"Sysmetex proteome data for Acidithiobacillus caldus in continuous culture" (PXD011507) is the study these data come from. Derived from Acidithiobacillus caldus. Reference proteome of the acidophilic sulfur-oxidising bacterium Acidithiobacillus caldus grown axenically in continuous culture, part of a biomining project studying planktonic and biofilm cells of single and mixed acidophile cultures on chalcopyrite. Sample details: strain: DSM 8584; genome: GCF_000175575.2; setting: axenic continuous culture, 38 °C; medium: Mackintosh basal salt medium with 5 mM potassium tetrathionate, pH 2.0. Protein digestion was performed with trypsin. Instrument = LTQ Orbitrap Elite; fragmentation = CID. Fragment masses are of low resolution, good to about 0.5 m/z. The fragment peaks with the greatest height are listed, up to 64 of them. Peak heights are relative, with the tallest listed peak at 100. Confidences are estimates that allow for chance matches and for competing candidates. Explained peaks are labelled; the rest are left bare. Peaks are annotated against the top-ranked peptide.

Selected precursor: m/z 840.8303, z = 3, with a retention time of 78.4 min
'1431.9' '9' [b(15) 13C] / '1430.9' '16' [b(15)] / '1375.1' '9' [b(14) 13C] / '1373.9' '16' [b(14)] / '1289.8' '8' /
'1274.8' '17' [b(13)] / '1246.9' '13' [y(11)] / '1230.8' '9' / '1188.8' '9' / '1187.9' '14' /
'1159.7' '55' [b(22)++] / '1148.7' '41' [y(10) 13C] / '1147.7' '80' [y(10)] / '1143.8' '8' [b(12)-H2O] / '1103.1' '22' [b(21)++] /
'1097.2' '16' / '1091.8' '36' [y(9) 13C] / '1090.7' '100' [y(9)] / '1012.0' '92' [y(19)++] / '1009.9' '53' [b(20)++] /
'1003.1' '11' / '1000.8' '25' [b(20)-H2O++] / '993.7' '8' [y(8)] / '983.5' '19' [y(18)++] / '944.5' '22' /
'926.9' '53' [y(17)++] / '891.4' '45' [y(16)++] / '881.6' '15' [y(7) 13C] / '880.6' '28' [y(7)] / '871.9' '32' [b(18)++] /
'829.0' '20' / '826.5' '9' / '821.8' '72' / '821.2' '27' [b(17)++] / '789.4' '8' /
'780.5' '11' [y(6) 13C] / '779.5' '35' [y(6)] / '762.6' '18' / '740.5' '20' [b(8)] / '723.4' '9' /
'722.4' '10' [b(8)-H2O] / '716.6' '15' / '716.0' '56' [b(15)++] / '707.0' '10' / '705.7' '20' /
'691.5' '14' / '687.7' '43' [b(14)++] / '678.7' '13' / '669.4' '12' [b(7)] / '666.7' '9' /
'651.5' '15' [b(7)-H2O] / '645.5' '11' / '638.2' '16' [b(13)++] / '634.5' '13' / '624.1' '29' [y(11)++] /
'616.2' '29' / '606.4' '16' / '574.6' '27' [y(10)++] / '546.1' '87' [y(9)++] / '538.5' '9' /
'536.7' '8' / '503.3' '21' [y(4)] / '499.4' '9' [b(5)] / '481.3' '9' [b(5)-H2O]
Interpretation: EAQGLGLAPKPVIVGPITYLWLGK (prob. 99%)
PTMs: none
Molecular formula: C121H194N28O30
Calculated mass: 2519.4516 Da
Mass error: +6.9 ppm
Bonds covered: 13 of 23
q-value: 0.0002
Protein: 5-methyltetrahydropteroyltriglutamate--homocysteine methyltransferase (metE, A0A1E7YXM6)
Protein's organism: Acidithiobacillus caldus
Measured neutral mass: 2519.469 Da